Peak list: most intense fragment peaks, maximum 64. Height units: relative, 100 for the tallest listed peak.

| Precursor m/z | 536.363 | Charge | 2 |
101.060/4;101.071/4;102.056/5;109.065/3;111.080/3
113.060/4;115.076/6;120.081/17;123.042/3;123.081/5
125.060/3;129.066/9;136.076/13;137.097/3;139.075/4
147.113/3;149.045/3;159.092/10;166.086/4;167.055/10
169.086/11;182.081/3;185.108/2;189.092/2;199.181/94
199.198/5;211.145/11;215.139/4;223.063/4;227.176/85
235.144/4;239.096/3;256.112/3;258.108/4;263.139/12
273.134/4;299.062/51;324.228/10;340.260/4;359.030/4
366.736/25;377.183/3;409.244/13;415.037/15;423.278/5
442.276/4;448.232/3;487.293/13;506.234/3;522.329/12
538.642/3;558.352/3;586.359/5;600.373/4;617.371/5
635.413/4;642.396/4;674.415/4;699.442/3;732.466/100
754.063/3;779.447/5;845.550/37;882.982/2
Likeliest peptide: LIIPIIYVK - secure, 99%
PTMs: none
Monoisotopic mass: 1070.7104 Da
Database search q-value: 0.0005
Protein: Glycogen synthase kinase-3 alpha (Gsk3a, P18265)
Explained peaks: 136.076 is immonium Y; 147.113 is y1; 199.181 is a2; 211.145 is IP internal; 227.176 is b2; 235.144 is YV-CO internal; 263.139 is YV internal; 324.228 is IIP internal; 340.260 is b3; 366.736 is y6^2; 409.244 is y3; 423.278 is y7^2; 487.293 is PIIY internal; 522.329 is y4; 586.359 is PIIYV internal; 635.413 is y5; 732.466 is y6; 845.550 is y7

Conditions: The analysed material came from Rattus norvegicus. Sample details: strain: Sprague-Dawley; material: primary hippocampal neurons; extract: streptavidin pull-down of biotinylated proteins. The digestion used trypsin. Method used for fragmentation: HCD.